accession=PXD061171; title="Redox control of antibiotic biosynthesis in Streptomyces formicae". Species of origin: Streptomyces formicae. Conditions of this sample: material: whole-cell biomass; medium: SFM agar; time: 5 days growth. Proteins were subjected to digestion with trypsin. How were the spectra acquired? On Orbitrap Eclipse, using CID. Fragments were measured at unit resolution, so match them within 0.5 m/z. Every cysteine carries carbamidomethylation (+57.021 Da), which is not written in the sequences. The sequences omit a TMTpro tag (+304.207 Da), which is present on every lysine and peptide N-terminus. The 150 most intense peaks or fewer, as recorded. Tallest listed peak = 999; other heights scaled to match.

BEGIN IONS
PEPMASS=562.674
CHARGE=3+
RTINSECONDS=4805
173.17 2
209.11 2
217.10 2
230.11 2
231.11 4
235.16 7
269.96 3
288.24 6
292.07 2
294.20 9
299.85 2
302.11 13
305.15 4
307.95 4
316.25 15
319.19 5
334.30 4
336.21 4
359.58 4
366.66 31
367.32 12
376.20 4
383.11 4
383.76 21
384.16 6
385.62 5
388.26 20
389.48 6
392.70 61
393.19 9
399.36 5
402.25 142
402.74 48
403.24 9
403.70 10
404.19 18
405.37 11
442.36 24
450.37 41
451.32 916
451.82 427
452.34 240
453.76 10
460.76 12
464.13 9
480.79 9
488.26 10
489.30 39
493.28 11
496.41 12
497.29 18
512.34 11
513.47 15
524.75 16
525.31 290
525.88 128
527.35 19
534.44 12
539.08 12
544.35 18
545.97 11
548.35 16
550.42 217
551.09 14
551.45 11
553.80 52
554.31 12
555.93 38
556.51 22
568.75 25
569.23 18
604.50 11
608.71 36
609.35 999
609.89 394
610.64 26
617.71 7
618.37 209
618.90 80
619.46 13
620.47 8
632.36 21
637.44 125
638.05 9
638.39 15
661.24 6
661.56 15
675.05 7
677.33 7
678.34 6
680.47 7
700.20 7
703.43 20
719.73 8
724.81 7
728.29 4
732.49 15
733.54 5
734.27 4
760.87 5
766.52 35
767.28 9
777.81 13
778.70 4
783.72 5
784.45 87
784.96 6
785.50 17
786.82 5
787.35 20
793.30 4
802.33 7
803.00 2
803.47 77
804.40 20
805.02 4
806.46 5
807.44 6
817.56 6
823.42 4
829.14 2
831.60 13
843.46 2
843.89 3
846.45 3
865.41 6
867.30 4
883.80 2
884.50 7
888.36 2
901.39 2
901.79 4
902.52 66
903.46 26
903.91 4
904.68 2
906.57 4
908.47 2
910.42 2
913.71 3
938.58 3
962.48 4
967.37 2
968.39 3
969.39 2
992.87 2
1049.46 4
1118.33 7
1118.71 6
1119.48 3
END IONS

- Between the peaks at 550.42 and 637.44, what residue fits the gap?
  The observed gap, 87.02, agrees with the residue mass of serine (S), 87.03.

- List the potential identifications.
    QAVEAVFSVK [near certain, 99%]

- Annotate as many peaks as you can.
  b9-H2O^2 at 609.35, y1 at 451.32, b6^2 at 451.82, b7^2 at 525.31, y2 at 550.42, b9^2 or y9-H2O^2 at 618.37, b5^2 at 402.25, y3 at 637.44, y4 at 784.45, b5 at 803.47, b6 at 902.52, y4-H2O at 766.52, b6 isotope at 903.46, b8^2 at 568.75, y5^2 at 442.36, b5 isotope at 804.40

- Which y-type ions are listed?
  y1, y2, y3, y4 and y5.

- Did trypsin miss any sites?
  None were missed.

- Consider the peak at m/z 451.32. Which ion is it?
  m/z 451.32 is due to y1, that is, the last residue (K), charge 1+.

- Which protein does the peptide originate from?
  Large ribosomal subunit protein uL23 (rplW, A0A291QEF4), residues 84 to 93.